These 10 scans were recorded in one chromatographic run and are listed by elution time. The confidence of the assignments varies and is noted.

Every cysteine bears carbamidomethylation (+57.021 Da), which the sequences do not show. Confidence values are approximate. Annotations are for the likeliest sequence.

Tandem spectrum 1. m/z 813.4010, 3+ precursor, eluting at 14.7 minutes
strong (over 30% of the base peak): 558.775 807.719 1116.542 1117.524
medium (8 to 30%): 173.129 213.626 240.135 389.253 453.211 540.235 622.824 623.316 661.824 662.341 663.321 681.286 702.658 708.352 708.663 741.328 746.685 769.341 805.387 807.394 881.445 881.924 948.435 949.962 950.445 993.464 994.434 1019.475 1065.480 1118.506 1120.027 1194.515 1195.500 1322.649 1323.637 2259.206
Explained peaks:
- 1116.542: y(10)+
- 807.719: precursor-NH3+++
- 558.775: y(10)++
- 1194.515: b(11)+
- 807.394: precursor-H2O+++
- 993.464: y(18)++
- 662.341: y(6)+
- 949.962: y(17)++
- 622.824: y(11)++
- 389.253: y(3)+
- 661.824: b(12)++
- 1065.480: b(10)+
- 881.445: y(16)++
- 173.129: a(2)+
- 1322.649: b(12)+
- 746.685: y(20)+++
- 948.435: b(9)-H2O+
- 1019.475: y(9)+
- 540.235: b(5)+
- 453.211: b(4)+
Peptide: TVDHSHSTTVEKPNNETGDITR
ID confidence: good
Elemental formula: C99H160N32O40 | Mass error: +14.0 ppm | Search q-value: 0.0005 | Taxon: Homo sapiens

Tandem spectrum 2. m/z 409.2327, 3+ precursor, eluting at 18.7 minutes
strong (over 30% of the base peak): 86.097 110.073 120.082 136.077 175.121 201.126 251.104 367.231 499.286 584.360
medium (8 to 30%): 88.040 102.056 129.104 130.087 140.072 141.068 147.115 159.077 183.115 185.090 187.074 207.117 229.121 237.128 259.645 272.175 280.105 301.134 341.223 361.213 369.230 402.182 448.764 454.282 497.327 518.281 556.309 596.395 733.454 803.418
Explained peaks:
- 201.126: a(2)+
- 136.077: immonium Y
- 86.097: immonium L/I
- 110.073: immonium H
- 367.231: y(6)++
- 499.286: y(8)++
- 129.104: y(1)-H2O+
- 596.395: y(5)+
- 733.454: y(6)+
- 147.115: y(1)+
- 88.040: a(1)+
- 448.764: y(7)++
- 497.327: y(4)+
- 301.134: int. YH
- 556.309: int. YHVR
- 130.087: y(1)-NH3+
- 402.182: int. TYH
- 341.223: y(3)+
- 229.121: b(2)+
Peptide: DLTYHVRPPK
ID confidence: firm
Elemental formula: C56H88N16O15 | Mass error: +12.0 ppm | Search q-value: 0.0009 | Taxon: Homo sapiens

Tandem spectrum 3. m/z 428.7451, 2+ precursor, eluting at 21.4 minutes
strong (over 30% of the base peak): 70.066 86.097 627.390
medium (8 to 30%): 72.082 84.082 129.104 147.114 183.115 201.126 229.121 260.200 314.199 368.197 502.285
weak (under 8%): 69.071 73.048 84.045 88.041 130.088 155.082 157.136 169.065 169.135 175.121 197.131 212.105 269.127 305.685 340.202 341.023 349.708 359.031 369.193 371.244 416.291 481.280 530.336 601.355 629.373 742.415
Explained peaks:
- 70.066: immonium P
- 72.082: immonium V
- 502.285: y(4)+
- 371.244: y(3)+
- 349.708: y(6)++
- 601.355: y(5)+
- 175.121: y(1)+
Peptide: TGPVMPVR
ID confidence: good
Elemental formula: C37H65N11O10S | Mass error: +14.0 ppm | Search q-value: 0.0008 | Taxon: Homo sapiens

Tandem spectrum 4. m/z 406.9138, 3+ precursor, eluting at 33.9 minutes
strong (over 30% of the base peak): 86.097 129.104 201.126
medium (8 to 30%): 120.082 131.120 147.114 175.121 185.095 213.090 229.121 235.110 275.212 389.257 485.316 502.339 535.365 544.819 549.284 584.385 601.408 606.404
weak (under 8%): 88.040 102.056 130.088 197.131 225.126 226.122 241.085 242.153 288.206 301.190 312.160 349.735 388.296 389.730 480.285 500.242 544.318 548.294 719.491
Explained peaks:
- 86.097: immonium L/I
- 129.104: y(1)-H2O+
- 147.114: y(1)+
- 120.082: immonium F
- 606.404: y(5)+
- 389.257: int. FLK
- 535.365: y(4)+
- 275.212: y(2)+
- 130.088: y(1)-NH3+
- 225.126: b(2)-NH3+
- 388.296: y(3)+
- 102.056: immonium E
- 242.153: b(2)+
- 500.242: b(4)+
- 480.285: y(8)-H2O++
- 719.491: y(6)+
- 544.318: y(9)-H2O++
Peptide: LQEEIAFLKK
ID confidence: firm
Elemental formula: C57H95N13O16 | Mass error: +14.4 ppm | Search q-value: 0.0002 | Taxon: Homo sapiens

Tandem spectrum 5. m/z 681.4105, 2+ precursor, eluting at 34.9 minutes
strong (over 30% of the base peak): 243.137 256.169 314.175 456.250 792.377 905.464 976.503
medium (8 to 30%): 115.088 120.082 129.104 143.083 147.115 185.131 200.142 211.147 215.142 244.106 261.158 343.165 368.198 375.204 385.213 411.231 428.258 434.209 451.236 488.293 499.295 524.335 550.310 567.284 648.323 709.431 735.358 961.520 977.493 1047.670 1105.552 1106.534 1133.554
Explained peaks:
- 129.104: y(1)-H2O+
- 385.213: y(4)-NH3+
- 709.431: y(7)+
- 499.295: y(5)+
- 524.335: y(10)++
- 244.106: b(2)+
- 147.115: y(1)+
- 200.142: y(2)-H2O+
- 1047.670: y(10)+
Peptide: GWAPLKPLPPSAK
ID confidence: fair

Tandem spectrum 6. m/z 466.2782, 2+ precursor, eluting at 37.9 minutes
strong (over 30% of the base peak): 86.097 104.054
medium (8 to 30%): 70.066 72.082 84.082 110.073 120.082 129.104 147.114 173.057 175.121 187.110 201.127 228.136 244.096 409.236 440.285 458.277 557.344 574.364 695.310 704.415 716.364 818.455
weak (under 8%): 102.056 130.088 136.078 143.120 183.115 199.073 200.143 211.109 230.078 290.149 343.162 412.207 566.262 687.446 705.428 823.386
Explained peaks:
- 86.097: immonium L/I
- 70.066: immonium P
- 72.082: immonium V
- 187.110: int. VS
- 120.082: immonium F
- 458.277: y(4)+
- 704.415: y(6)+
- 228.136: b(2)+
- 175.121: y(1)+
- 557.344: y(5)+
- 818.455: y(7)+
- 200.143: a(2)+
- 211.109: b(2)-NH3+
Peptide: INFVSPVR
ID confidence: firm
Elemental formula: C43H70N12O11 | Mass error: +14.1 ppm | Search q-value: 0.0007 | Taxon: Homo sapiens

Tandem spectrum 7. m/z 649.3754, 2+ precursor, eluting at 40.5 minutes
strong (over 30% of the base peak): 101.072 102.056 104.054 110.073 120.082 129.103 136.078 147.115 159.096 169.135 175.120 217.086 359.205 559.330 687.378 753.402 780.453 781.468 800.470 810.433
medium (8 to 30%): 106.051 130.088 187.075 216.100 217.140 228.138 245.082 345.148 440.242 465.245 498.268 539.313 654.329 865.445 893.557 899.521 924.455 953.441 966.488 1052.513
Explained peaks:
- 800.470: y(7)+
- 687.378: y(6)+
- 175.120: y(1)+
- 101.072: immonium Q
- 359.205: y(3)+
- 559.330: y(5)+
- 899.521: y(8)+
- 498.268: b(5)+
Peptide: LGNNVLQSLPSR
ID confidence: firm
Elemental formula: C55H96N18O18 | Mass error: +16.4 ppm | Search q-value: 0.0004 | Taxon: Homo sapiens

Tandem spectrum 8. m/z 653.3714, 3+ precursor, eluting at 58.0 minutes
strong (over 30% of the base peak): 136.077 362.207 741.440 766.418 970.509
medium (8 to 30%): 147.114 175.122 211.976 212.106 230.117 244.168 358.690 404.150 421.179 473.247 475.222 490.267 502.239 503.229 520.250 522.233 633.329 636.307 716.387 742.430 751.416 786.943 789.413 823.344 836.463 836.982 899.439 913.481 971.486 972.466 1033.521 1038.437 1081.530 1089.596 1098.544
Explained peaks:
- 136.077: immonium Y
- 741.440: y(7)+
- 362.207: y(7)-H2O++
- 786.943: y(15)++
- 751.416: y(14)++
- 175.122: y(1)+
- 1089.596: y(10)+
- 742.430: y(14)-H2O++
- 836.463: y(16)++
Peptide: ASQVAALDLGYKPGVEAIR
ID confidence: tentative
Close rivals: EGVKVNKVMVAEALDISR [speculative]
The fragments do not clearly separate these candidates.

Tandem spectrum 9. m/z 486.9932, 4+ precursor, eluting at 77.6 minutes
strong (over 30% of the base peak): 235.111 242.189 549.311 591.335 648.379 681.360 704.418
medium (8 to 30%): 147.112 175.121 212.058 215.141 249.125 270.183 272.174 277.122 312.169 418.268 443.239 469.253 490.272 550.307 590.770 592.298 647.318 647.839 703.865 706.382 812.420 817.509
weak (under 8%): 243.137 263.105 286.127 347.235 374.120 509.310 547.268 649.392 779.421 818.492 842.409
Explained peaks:
- 235.111: a(2)+
- 175.121: y(1)+
- 590.770: y(10)++
- 703.865: y(12)++
- 647.318: y(11)++
- 547.268: y(9)++
- 842.409: y(7)+
- 263.105: b(2)+
Peptide: DFFELLSNHHLDSQSR
ID confidence: good
Elemental formula: C85H125N25O28 | Mass error: +16.0 ppm | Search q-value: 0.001 | Taxon: Homo sapiens

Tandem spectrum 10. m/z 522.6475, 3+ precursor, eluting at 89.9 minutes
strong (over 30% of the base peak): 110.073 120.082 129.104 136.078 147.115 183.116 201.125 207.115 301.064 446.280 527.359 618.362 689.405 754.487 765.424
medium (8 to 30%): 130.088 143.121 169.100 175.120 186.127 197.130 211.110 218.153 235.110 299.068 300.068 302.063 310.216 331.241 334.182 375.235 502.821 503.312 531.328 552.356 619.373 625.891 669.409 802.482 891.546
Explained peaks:
- 120.082: immonium F
- 201.125: a(2)+
- 147.115: y(1)+
- 446.280: y(8)++
- 129.104: y(1)-H2O+
- 110.073: immonium H
- 207.115: int. SF-CO
- 527.359: y(5)+
- 754.487: y(7)+
- 235.110: int. SF
- 218.153: y(2)+
- 502.821: y(9)++
- 891.546: y(8)+
- 552.356: y(10)++
- 669.409: y(12)++
- 310.216: int. LPV
- 130.088: y(1)-NH3+
- 331.241: y(3)+
- 197.130: int. PV
- 334.182: int. VSF
- 625.891: y(11)++
- 211.110: b(2)-H2O+
Peptide: EVSFVIHNLPVLAK
ID confidence: firm
Elemental formula: C74H120N18O19 | Mass error: +14.6 ppm | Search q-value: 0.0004 | Taxon: Homo sapiens

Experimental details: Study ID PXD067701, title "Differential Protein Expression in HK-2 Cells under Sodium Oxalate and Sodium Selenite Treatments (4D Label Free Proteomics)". The biological material was derived from Homo sapiens. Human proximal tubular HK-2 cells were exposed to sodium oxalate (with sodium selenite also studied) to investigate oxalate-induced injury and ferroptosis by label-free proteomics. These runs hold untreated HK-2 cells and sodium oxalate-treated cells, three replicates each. The sample: strain: HK-2; material: cells. Cleavage enzyme: trypsin. Instrument = Q Exactive; fragmentation = HCD.